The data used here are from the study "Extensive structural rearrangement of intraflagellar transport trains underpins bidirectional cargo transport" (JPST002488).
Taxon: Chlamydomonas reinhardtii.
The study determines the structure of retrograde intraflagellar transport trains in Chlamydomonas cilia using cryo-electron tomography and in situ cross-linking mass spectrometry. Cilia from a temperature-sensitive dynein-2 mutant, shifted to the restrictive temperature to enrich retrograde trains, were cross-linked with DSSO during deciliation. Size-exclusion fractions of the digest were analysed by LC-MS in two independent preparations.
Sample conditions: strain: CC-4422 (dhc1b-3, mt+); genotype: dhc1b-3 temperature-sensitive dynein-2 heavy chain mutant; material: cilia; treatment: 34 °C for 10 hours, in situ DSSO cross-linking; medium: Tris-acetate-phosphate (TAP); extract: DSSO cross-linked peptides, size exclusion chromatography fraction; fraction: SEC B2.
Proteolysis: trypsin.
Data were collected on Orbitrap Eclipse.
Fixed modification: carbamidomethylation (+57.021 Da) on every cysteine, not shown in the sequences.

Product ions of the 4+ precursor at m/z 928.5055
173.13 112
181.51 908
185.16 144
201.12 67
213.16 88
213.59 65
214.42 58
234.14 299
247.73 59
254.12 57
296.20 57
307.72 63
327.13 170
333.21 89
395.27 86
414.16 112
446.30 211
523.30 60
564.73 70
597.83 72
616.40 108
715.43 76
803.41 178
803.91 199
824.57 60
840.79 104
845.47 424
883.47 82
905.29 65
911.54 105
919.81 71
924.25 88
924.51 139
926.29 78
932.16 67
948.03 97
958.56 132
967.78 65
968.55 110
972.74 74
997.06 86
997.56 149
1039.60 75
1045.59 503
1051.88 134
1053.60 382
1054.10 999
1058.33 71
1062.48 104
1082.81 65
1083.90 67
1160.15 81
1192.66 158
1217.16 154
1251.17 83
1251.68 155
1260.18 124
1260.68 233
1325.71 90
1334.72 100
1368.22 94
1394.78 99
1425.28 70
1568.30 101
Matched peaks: y2 +SK (234.14), y3 +V (333.21), y4 +I (446.30), y6 +GI (616.40), y8 +DN (845.47), y9 +I (958.56), y10 +S (1045.59), y10^2 (523.30), y11 +F (1192.66), y15^2 (803.41), b2 +LV (213.16), b17^2 (968.55), b18^2 +G (997.06), b19^2 +L (1053.60), b23^2 (1260.18), b3-18 (296.20), b4-18 (395.27), b23-18^2 (1251.17), b23-17^2 (1251.68), b25-18^2 (1368.22), b29-17^2 (1568.30), a2 (185.16), parent-17^4 (924.25), int(VT-28) (173.13), int(VT) (201.12), int(PND) (327.13), int(PNDS) (414.16), y15^2 iso1 (803.91), parent-17^4 iso1 (924.51), b18^2 iso1 (997.56), b23^2 iso1 (1260.68)
Assignment: LVTVLGEPVKIRDWTIDGLPNDSFSIDNGIIVSK
Reliability: 90%
Modified residues: none | Monoisotopic mass: 3709.9931 Da | Error: -0.0 ppm | Matched intensity: 53% | Backbone bonds with an ion: 12 of 33 | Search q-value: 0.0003 | Source protein: Dynein axonemal heavy chain 7 (CHLRE_05g244250v5, A0A2K3DSC5) | Organism: Chlamydomonas reinhardtii | Observed mass: 3709.993 Da | Order taken from the database: L1-V2, T3-D17, P20-S23, D27-N28, G29-I30, S33-K34